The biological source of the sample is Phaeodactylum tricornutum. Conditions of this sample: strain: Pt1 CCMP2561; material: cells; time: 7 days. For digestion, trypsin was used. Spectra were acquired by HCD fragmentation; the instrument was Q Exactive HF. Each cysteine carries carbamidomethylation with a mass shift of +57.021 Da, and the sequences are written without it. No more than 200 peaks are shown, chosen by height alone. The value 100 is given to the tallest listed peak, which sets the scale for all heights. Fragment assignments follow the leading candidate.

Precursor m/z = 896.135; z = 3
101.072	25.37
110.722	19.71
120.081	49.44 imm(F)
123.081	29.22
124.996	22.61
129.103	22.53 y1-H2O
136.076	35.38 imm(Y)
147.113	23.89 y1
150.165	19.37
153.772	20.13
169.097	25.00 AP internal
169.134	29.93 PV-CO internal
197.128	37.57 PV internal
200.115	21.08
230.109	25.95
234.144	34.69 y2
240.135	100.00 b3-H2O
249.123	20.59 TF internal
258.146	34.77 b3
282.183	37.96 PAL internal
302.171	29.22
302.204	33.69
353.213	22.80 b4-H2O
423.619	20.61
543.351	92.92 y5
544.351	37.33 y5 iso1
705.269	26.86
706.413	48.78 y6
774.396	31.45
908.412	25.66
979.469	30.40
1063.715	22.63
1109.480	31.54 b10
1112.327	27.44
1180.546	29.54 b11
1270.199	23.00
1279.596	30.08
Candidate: GSILYTETDEAPALATFSLYPVISK [0.90]
Mods: none; Calculated monoisotopic mass: 2685.3789 Da; Protein match: Uncharacterized protein (PTTT1_LOCUS53239, A0A8J9XD59); Residues: 74-98; Protein's organism: Phaeodactylum tricornutum; Precursor neutral mass: 2685.383 Da